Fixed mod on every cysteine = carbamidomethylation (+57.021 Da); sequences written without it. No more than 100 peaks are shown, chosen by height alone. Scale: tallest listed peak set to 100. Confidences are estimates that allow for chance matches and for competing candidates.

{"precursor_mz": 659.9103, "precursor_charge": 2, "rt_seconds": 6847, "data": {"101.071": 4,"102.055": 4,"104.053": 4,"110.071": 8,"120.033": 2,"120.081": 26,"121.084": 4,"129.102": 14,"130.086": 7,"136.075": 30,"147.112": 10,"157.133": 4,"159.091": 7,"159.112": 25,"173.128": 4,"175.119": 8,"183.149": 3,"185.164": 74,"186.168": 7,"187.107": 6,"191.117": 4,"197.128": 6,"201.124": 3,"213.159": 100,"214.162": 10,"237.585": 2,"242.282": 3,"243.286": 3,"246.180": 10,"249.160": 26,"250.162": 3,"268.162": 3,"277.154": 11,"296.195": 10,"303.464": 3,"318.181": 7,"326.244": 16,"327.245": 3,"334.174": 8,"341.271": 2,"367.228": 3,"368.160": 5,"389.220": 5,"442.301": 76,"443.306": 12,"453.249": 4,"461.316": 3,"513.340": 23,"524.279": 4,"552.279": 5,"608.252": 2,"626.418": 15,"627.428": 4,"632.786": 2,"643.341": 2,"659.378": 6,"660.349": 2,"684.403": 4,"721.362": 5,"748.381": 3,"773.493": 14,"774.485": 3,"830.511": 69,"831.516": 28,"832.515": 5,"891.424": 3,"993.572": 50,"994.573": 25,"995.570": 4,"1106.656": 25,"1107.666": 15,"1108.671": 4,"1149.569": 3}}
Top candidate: LVIYGFLAPVVK 99%
Molecular formula: C67H107N13O14
Precursor mass error: +0.0 ppm
Matched intensity: 83%
Cleavages seen: 9 of 11
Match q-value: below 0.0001
From protein: FeS assembly protein SufD (BATR1942_14265, A0ABM5M137)
Position in protein: 406-417
Species: Bacillus atrophaeus
Order not shown by the fragments: L1-V2, P9-V10
Peak labels: 147.112 y1+ | 246.180 y2+ | 442.301 y4+ | 513.340 y5+ | 626.418 y6+ | 773.493 y7+ | 830.511 y8+ | 993.572 y9+ | 1106.656 y10+ | 213.159 b2+ | 326.244 b3+ | 129.102 y1-H2O+ | 130.086 y1-NH3+ | 185.164 a2+ | 197.128 int PV | 249.160 int IY-CO | 268.162 int APV | 277.154 int IY | 296.195 int PVV | 318.181 int GFL | 334.174 int IYG | 368.160 int YGF | 389.220 int GFLA | 120.081 Imm-F | 136.075 Imm-Y | 121.084 Imm-F isotope | 186.168 a2+ isotope | 214.162 b2+ isotope | 250.162 int IY-CO isotope | 327.245 b3+ isotope | 443.306 y4+ isotope | 831.516 y8+ isotope | 832.515 y8+ 2nd isotope | 994.573 y9+ isotope | 995.570 y9+ 2nd isotope | 1107.666 y10+ isotope | 1108.671 y10+ 2nd isotope

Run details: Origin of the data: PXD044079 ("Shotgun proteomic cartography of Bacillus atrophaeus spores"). The sample was prepared from Bacillus atrophaeus ATCC 9372. The sample: strain: ATCC 9372; material: spores; extract: SDS-PAGE single band, trypsin digest. Digested with trypsin. The spectra were recorded on Q Exactive HF.